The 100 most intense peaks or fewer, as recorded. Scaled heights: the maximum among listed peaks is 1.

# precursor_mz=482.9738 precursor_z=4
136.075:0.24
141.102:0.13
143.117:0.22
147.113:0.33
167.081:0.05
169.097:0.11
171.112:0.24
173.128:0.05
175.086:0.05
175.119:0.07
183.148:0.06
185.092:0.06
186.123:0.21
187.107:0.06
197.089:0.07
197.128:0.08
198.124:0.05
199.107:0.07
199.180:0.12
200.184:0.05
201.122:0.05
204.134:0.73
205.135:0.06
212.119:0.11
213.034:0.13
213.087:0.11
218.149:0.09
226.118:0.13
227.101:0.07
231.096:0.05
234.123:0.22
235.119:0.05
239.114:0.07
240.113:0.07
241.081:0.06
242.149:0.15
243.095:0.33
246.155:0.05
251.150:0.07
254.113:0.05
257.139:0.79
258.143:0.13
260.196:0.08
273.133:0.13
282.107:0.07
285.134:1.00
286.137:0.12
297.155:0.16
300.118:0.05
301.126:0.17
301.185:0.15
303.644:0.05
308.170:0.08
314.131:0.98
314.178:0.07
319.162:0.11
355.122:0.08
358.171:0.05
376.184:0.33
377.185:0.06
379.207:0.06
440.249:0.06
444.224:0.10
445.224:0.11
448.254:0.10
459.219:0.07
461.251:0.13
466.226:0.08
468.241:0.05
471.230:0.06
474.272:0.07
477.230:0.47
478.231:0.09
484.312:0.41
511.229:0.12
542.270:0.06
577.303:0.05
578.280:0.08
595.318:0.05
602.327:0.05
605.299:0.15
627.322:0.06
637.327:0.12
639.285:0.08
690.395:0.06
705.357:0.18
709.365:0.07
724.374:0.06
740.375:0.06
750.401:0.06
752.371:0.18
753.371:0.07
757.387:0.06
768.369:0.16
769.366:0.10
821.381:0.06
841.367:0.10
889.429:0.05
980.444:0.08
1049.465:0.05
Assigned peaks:
147.113,y1
204.134,y2
319.162,y3
376.184,y4
477.230,y5
578.280,y6
285.134,b2
511.229,b4
639.285,b6
752.371,b7
889.429,b8
445.224,b8^2+
186.123,y2-18
187.107,y2-17
358.171,y4-18
459.219,y5-18
257.139,a2
724.374,a7
242.149,int(AGI)
282.107,int(PDS-18)
300.118,int(PDS)
308.170,int(GIH)
379.207,int(AGIH)
468.241,int(PEAGI)
605.299,int(PEAGIH)
136.075,Imm-Y
205.135,y2 M+1
258.143,a2 M+1
286.137,b2 M+1
377.185,y4 M+1
478.231,y5 M+1
753.371,b7 M+1
Leading candidate: HFPEAGIHYPDSTTGDGK
Confidence in the match: confident, 99%
Alternatives: none found
Chemical formula: C85H121N23O29 | Explained intensity: 45% | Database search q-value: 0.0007 | Source protein: NADH dehydrogenase [ubiquinone] 1 alpha subcomplex subunit 10, mitochondrial (NDUFA10, O95299) | Residues: 85-102 | Organism: Homo sapiens | Neutral mass: 1927.866 Da | Residues whose order the peaks leave open: H1-F2, P3-E4, A5-G6, Y9-S12

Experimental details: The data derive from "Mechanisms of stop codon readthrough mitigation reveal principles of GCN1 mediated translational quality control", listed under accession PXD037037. The study's record names Caenorhabditis elegans and Homo sapiens. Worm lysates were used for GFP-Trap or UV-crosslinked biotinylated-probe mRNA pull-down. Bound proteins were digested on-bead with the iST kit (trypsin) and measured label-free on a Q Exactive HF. The proteins had been digested by trypsin. Instrument: Q Exactive HF, HCD.